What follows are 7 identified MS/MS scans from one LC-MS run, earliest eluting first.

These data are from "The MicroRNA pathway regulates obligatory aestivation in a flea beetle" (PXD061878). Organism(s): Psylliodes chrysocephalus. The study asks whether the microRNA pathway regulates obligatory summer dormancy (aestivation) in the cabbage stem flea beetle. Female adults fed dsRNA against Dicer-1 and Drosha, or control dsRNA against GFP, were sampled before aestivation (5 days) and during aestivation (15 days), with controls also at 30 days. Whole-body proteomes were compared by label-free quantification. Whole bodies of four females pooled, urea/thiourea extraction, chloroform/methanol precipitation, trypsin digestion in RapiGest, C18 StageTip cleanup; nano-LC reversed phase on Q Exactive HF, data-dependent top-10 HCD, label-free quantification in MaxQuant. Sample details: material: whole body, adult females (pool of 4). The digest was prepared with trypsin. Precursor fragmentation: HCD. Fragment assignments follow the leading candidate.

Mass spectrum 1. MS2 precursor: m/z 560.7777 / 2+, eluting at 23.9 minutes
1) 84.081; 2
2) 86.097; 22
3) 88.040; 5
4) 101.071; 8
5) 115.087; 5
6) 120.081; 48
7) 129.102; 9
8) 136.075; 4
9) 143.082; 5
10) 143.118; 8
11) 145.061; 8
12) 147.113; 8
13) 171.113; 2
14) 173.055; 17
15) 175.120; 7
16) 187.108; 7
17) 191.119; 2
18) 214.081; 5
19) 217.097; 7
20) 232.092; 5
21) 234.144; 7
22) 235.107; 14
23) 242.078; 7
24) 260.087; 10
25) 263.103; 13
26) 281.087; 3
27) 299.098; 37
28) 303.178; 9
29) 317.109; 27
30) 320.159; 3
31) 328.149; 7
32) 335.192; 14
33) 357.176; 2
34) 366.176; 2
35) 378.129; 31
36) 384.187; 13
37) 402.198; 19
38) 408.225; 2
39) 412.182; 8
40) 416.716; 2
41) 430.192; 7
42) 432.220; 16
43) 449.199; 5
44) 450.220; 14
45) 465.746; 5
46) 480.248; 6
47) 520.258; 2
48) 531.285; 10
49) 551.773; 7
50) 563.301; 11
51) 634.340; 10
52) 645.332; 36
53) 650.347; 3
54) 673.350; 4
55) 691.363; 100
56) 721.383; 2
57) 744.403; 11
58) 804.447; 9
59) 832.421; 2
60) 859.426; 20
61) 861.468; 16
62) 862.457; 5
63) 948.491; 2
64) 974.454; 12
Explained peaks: 147.11 y1, 234.14 y2, 335.19 y3, 450.22 y4, 563.30 y5, 634.34 y6, 691.36 y7, 804.45 y8, 861.47 y9, 948.49 y10, 173.06 b2, 260.09 b3, 317.11 b4, 430.19 b5, 129.10 y1-H2O, 673.35 y7-H2O, 465.75 y10-H2O(2+), 242.08 b3-H2O, 299.10 b4-H2O, 412.18 b5-H2O, 88.04 a1, 145.06 a2, 232.09 a3, 402.20 a5, 551.77 parent-H2O(2+), 143.12 internal-GI-CO, 171.11 internal-GI, 357.18 internal-GAID, 84.08 immonium K-NH3, 86.10 immonium L/I
Leading candidate: DGSGIGAIDTSK
Match confidence: secure, 99%
Chemical formula: C45H77N13O20
Error: +0.1 ppm
Matched intensity: 55%
Protein: Citrate synthase (PSYICH_LOCUS8557, A0A9P0CYN4)
Organism: Psylliodes chrysocephalus
Another precursor seems to contribute: FDDVNVEGAR/2 at m/z 561.26, with 175.12 y1, 263.10 b2, 303.18 y3, 378.13 b3, 432.22 y4, 531.29 y5, 645.33 y6, 744.40 y7, 859.43 y8, 974.45 y9

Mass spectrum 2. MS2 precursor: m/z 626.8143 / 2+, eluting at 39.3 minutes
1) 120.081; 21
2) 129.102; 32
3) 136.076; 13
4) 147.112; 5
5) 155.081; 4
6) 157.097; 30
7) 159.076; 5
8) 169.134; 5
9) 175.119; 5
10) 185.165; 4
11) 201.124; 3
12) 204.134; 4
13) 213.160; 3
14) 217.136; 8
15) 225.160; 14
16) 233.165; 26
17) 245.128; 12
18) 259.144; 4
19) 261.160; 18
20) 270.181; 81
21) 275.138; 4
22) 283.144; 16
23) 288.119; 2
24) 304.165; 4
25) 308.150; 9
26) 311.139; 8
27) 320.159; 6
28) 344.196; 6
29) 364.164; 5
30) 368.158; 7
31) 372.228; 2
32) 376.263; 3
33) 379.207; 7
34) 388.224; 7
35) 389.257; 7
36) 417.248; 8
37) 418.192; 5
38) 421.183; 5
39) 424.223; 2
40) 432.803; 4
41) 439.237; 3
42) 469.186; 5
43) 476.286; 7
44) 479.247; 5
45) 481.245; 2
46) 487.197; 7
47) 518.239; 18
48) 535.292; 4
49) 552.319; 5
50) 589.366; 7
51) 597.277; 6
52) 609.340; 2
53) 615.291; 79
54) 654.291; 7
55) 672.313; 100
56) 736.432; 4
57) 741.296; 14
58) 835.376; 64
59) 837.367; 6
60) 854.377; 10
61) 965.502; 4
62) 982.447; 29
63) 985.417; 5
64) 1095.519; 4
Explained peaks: 175.12 y1, 476.29 y4, 589.37 y5, 736.43 y6, 965.50 y8, 159.08 b2, 288.12 b3, 120.08 immonium F
Leading candidate: TGEDNFITSIR
Match confidence: probable, 90%
Chemical formula: C53H85N15O20
Error: +3.6 ppm
Matched intensity: 7%
Protein: DUF1907 domain-containing protein (PSYICH_LOCUS12050, A0A9P0D0Y3)
Organism: Psylliodes chrysocephalus
Another precursor seems to contribute: GVLFYGPPGC(cam)GK/2 at m/z 626.31, with 147.11 y1, 157.10 b2, 204.13 y2, 270.18 b3, 364.16 y3, 417.25 b4, 421.18 y4, 518.24 y5, 615.29 y6, 672.31 y7, 835.38 y8, 982.45 y9

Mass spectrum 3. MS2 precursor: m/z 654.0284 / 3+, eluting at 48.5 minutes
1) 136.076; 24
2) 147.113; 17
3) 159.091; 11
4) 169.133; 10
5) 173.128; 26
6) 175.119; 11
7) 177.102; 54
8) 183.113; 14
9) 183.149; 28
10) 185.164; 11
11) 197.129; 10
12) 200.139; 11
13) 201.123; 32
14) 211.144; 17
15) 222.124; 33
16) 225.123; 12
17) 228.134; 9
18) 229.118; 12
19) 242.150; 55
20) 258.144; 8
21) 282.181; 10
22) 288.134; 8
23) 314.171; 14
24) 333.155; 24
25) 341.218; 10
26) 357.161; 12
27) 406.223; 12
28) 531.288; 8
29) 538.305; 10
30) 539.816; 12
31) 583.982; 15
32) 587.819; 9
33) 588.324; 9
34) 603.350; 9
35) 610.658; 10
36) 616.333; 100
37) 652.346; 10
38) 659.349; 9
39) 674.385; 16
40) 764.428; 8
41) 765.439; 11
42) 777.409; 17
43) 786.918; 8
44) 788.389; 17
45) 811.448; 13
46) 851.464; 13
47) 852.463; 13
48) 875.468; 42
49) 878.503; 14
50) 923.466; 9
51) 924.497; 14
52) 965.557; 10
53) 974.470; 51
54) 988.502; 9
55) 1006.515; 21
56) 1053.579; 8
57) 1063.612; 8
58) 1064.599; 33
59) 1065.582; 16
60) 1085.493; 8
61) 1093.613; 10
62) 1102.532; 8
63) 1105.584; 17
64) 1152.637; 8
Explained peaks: 147.11 y1, 603.35 y5, 674.39 y6, 811.45 y7, 406.22 y7(2+), 1053.58 y9, 1152.64 y10, 777.41 y13(2+), 875.47 y15(2+), 583.98 y15(3+), 616.33 y16(3+), 211.14 b2, 258.14 y2-NH3, 183.15 a2
Leading candidate: IPPVC(cam)LQVELHASLQQK
Match confidence: secure, 99%
Chemical formula: C87H146N24O25S
Error: +1.1 ppm
Matched intensity: 28%
Protein: NADP-dependent oxidoreductase domain-containing protein (PSYICH_LOCUS2751, A0A9P0G968)
Organism: Psylliodes chrysocephalus

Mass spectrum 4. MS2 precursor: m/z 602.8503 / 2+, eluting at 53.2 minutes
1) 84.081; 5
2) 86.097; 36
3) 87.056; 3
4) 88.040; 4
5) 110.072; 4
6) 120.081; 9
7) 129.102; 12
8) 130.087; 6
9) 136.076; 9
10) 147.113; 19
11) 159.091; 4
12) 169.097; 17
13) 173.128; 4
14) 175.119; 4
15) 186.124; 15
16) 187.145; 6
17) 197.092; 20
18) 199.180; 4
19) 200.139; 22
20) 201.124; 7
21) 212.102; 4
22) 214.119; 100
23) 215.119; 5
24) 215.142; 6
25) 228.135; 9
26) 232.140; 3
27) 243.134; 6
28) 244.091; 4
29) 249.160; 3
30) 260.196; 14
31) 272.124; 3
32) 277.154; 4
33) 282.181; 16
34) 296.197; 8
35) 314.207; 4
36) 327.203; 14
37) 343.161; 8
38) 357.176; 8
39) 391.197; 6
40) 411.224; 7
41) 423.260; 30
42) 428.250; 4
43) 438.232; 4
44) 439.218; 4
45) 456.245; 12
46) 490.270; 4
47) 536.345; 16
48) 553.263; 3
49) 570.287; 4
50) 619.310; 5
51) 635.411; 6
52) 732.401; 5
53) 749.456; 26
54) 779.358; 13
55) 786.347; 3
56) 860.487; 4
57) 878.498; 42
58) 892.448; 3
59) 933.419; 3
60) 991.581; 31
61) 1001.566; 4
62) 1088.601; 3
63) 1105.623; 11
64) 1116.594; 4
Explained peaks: 147.11 y1, 260.20 y2, 423.26 y3, 536.35 y4, 635.41 y5, 749.46 y6, 878.50 y7, 991.58 y8, 1105.62 y9, 214.12 b2, 327.20 b3, 456.25 b4, 570.29 b5, 129.10 y1-H2O, 130.09 y1-NH3, 860.49 y7-H2O, 1088.60 y9-NH3, 197.09 b2-NH3, 438.23 b4-H2O, 439.22 b4-NH3, 553.26 b5-NH3, 186.12 a2, 428.25 a4, 200.14 internal-NI-CO, 228.14 internal-NI, 243.13 internal-IE, 244.09 internal-EN, 249.16 internal-IY-CO, 277.15 internal-IY, 343.16 internal-ENV, 357.18 internal-NIE, 490.27 internal-NVIY, 84.08 immonium K-NH3, 86.10 immonium L/I, 87.06 immonium N, 136.08 immonium Y
Leading candidate: VNIENVIYLK
Match confidence: secure, 99%
Chemical formula: C56H93N13O16
Error: -0.2 ppm
Matched intensity: 76%
Protein: Paramyosin (PSYICH_LOCUS13448, A0A9P0GES1)
Organism: Psylliodes chrysocephalus

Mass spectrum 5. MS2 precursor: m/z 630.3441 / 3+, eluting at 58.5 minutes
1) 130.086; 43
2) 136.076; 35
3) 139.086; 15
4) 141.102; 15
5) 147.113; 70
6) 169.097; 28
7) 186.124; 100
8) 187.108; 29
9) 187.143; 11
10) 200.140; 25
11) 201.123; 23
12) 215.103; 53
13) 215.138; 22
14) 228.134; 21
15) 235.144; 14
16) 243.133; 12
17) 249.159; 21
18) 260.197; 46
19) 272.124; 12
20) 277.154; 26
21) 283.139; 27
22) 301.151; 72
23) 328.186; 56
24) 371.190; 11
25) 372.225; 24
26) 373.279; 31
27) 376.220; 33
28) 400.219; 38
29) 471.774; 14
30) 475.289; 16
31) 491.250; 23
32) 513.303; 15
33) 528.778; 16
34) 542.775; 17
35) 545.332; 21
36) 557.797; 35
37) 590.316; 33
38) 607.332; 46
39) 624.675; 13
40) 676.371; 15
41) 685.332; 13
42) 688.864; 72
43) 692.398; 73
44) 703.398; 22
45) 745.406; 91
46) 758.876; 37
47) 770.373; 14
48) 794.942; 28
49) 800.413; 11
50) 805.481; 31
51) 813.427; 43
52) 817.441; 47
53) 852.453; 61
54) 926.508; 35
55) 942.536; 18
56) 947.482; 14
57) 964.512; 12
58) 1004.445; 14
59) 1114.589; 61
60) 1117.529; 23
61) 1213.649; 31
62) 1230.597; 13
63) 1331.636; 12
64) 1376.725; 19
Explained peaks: 147.11 y1, 260.20 y2, 373.28 y3, 187.14 y3(2+), 545.33 y5, 692.40 y6, 805.48 y7, 942.54 y8, 471.77 y8(2+), 1114.59 y10, 557.80 y10(2+), 1213.65 y11, 607.33 y11(2+), 1376.73 y12, 688.86 y12(2+), 745.41 y13(2+), 794.94 y14(2+), 852.45 y15(2+), 186.12 b2, 301.15 b3, 400.22 b4, 513.30 b5, 676.37 b6, 947.48 b9, 542.78 b10(2+), 758.88 b14(2+), 130.09 y1-NH3, 169.10 b2-NH3, 283.14 b3-H2O, 590.32 b11-H2O(2+), 372.23 a4, 187.11 internal-DV-CO, 215.10 internal-DV, 249.16 internal-LY-CO, 272.12 internal-VGD, 277.15 internal-LY, 328.19 internal-DVL, 491.25 internal-DVLY, 136.08 immonium Y
Leading candidate: GKDVLYVGDHIFGDILK
Match confidence: secure, 99%
Chemical formula: C88H137N21O25
Error: +0.5 ppm
Matched intensity: 75%
Protein: Cytosolic purine 5'-nucleotidase (PSYICH_LOCUS2257, A0A9P0CLU3)
Organism: Psylliodes chrysocephalus
Another precursor seems to contribute: AIYHTLNLFNLDVTQK/3 at m/z 630.68, with 376.22 y3, 475.29 y4, 703.40 y6, 813.43 b7, 817.44 y7, 926.51 b8, 964.51 y8

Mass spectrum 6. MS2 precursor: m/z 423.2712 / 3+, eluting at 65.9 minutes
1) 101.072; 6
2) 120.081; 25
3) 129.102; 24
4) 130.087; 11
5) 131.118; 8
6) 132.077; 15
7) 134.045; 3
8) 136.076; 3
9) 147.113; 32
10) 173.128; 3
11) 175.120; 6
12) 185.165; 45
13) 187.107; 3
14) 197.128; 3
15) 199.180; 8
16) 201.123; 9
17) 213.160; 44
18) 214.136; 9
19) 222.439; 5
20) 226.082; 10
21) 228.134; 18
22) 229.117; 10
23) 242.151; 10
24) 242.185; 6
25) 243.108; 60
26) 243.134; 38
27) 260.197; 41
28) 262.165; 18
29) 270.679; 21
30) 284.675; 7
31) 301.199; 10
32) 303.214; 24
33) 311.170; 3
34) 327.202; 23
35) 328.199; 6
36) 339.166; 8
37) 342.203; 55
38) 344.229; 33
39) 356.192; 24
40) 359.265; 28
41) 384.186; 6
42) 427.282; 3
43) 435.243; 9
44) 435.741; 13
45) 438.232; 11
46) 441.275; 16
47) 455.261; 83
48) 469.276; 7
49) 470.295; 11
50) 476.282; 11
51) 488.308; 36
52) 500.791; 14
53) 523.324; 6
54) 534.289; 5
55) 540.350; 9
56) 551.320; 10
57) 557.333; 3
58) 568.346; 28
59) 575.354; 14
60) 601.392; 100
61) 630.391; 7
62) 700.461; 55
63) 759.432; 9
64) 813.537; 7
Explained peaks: 147.11 y1, 260.20 y2, 359.27 y3, 488.31 y4, 601.39 y5, 301.20 y5(2+), 700.46 y6, 813.54 y7, 213.16 b2, 327.20 b3, 455.26 b4, 568.35 b5, 129.10 y1-H2O, 130.09 y1-NH3, 242.19 y2-H2O, 470.30 y4-H2O, 438.23 b4-NH3, 551.32 b5-NH3, 185.17 a2, 540.35 a5, 201.12 internal-EV-CO, 228.13 internal-LN, 229.12 internal-EV, 242.15 internal-QI, 243.11 internal-NQ, 243.13 internal-LE, 342.20 internal-VLE, 356.19 internal-LNQ, 469.28 internal-LNQI, 101.07 immonium Q
Leading candidate: VLNQIVLEVLK
Match confidence: secure, 99%
Chemical formula: C59H106N14O16
Error: +0.5 ppm
Matched intensity: 72%
Protein: Uncharacterized protein (PSYICH_LOCUS1829, A0A9P0CFR6)
Organism: Psylliodes chrysocephalus

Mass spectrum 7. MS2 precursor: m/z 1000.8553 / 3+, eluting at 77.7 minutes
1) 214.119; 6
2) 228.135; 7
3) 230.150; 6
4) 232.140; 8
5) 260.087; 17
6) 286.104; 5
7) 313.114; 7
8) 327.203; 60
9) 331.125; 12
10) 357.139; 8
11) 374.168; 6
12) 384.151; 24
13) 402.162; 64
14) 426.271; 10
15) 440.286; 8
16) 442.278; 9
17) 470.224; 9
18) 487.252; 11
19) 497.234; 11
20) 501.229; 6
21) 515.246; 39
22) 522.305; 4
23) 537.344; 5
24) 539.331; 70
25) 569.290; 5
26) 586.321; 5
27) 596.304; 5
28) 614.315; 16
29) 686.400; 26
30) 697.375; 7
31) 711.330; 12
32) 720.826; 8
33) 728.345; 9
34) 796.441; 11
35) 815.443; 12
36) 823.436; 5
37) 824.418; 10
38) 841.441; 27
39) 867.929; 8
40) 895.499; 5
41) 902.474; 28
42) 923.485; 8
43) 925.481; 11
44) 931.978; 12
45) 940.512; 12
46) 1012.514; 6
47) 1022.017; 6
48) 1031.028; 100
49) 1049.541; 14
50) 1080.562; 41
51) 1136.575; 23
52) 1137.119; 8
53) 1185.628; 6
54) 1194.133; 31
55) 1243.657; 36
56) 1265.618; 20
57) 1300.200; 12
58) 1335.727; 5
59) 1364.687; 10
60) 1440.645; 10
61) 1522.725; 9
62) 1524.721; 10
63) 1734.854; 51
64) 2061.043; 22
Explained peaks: 232.14 y2, 442.28 y4, 539.33 y5, 686.40 y6, 815.44 y7, 902.47 y8, 1049.54 y9, 1136.58 y10, 1265.62 y11, 1364.69 y12, 1524.72 y13, 1734.85 y15, 867.93 y15(2+), 931.98 y16(2+), 2061.04 y18, 1031.03 y18(2+), 1080.56 y19(2+), 1194.13 y21(2+), 1243.66 y22(2+), 1300.20 y23(2+), 1335.73 y24(2+), 260.09 b3, 331.13 b4, 402.16 b5, 515.25 b6, 614.32 b7, 841.44 b9, 940.51 b10, 522.31 y5-NH3, 1022.02 y18-H2O(2+), 313.11 b4-H2O, 384.15 b5-H2O, 497.23 b6-H2O, 596.30 b7-H2O, 711.33 b8-NH3, 823.44 b9-H2O, 824.42 b9-NH3, 923.49 b10-NH3, 374.17 a5, 487.25 a6, 586.32 a7, 214.12 internal-VN, 228.14 internal-NL, 230.15 internal-TK, 327.20 internal-IVN, 426.27 internal-VNLV, 440.29 internal-IVNL, 537.34 internal-PTKPL, 697.38 internal-PTKPLC(cam)
Leading candidate: SGDAAIVNLVPTKPLC(cam)VESFSEFPPLGR
Match confidence: secure, 99%
Chemical formula: C135H214N34O41S
Error: +0.5 ppm
Matched intensity: 89%
Protein: Elongation factor 1-alpha (PSYICH_LOCUS4170, A0A9P0CKU5)
Organism: Psylliodes chrysocephalus